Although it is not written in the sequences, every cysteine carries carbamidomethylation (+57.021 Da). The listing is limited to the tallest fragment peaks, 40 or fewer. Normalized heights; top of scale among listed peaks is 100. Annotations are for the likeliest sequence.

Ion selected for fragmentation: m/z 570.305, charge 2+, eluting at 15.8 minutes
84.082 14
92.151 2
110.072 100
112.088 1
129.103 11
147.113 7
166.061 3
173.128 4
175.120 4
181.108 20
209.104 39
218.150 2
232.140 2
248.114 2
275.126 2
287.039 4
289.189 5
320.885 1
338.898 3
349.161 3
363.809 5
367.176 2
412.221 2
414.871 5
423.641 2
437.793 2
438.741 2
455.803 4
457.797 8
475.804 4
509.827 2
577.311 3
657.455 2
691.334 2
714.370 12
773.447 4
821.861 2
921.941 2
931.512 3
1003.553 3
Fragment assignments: 147.113 y1+ | 218.150 y2+ | 289.189 y3+ | 773.447 y7+ | 931.512 y9+ | 209.104 b2+ | 367.176 b4+ | 577.311 b6+ | 714.370 b7+ | 129.103 y1-H2O+ | 248.114 b3-H2O+ | 349.161 b4-H2O+ | 181.108 a2+ | 275.126 int(HH) | 84.082 imm. K-NH3 | 110.072 imm. H
Assignment: HAGTPLHHAAK
Estimated confidence: firm, 99%
Modified residues: none
Molecular formula: C50H78N18O13
Matched intensity: 76%
Measured neutral mass: 1138.595 Da

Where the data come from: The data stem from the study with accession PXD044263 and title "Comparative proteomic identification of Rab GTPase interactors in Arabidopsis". Sample organism: Arabidopsis thaliana. Sample details: strain: Col-0; material: roots; treatment: naphthyl acetic acid; dose: 5 µM; time: 3 days after treatment (17 days growth); medium: 0.3x Murashige and Skoog, 1% sucrose, liquid; extract: anti-GFP co-immunoprecipitation of crosslinked microsomes. Digestion enzyme: trypsin. These spectra were measured on Q Exactive.